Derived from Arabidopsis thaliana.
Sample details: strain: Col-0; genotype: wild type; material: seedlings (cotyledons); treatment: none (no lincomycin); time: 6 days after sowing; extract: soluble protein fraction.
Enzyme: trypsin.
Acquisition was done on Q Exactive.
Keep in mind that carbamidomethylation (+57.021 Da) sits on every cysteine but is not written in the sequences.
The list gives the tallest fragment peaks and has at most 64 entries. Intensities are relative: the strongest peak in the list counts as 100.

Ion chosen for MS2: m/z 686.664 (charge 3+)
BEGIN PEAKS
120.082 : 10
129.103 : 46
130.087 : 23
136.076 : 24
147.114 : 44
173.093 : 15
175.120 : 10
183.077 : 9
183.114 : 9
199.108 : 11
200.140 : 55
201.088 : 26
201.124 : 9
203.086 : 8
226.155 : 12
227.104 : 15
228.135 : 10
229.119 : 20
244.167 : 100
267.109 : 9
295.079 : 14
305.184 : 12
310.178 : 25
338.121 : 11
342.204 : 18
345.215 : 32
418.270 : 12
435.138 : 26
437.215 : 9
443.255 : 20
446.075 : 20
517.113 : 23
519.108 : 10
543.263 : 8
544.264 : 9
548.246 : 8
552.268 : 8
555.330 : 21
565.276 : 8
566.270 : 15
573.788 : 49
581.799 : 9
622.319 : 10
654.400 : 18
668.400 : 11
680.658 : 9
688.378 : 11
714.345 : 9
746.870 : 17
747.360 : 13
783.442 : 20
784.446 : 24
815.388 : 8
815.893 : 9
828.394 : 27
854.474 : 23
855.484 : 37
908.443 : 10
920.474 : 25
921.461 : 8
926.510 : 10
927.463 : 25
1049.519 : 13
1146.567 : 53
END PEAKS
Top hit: EAVEHAQATGHVNFQEYK
Estimated confidence: good, 90%
Mods: none
Formula: C90H132N26O30
Calculated monoisotopic mass: 2056.9603 Da
Cleavages seen: 8 of 17
Measured neutral mass: 2056.970 Da
Residues the ladder does not order: E1-A2, V3-E4, A6-H11, F14-E16
Assignments: 129.103: y1-H2O, 147.114: y1, 828.394: y6, 201.088: b2, 310.178: y2, 927.463: y7, 136.076: Y immonium, 130.087: y1-NH3, 746.870: y13++, 566.270: b11++, 173.093: a2, 120.082: F immonium, 437.215: int AVEH, 680.658: p-H2O+++, 714.345: y5, 815.893: y14++ isotope, 183.077: b2-H2O, 552.268: y9-H2O++, 815.388: y14++, 548.246: b5-H2O